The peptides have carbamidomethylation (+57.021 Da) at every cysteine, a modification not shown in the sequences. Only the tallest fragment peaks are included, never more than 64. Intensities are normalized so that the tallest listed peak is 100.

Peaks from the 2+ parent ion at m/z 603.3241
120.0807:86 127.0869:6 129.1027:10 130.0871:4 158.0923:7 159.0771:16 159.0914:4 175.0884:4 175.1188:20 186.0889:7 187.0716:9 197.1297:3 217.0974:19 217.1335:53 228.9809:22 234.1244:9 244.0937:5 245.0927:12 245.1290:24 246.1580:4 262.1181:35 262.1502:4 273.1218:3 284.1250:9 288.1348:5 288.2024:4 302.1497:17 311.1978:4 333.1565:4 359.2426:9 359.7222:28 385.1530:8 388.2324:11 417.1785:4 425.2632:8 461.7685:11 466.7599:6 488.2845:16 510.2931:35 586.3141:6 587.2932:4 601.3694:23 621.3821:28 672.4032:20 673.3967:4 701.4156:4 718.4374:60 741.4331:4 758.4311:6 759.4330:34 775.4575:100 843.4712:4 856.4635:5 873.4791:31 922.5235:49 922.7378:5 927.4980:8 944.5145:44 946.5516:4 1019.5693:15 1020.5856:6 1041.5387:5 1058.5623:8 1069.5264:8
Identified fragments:
- y7, 775.4575
- imm(F), 120.0807
- y6, 718.4374
- int(PF-CO), 217.1335
- y8, 922.5235
- y9²⁺, 510.2931
- y5, 621.3821
- y6²⁺, 359.7222
- int(PF), 245.1290
- y1, 175.1188
- int(PFG), 302.1497
- a2, 159.0771
- y9, 1019.5693
- y7²⁺, 388.2324
- y8²⁺, 461.7685
- b2, 187.0716
- b3, 284.1250
- y3, 425.2632
- y1-NH3, 158.0923
- y7-NH3, 758.4311
- y6-NH3, 701.4156
- y5²⁺, 311.1978
- y2, 288.2024
- int(PV), 197.1297
Top candidate: DAPFGPPVHIR
Confidence: 99%
Also possible: none close
Mods: none
Molecular formula: C56H84N16O14
Matched intensity: 59%
Bond coverage: 8 of 10

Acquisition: The protease here was trypsin. Data were collected with HCD fragmentation on Orbitrap Exploris 480.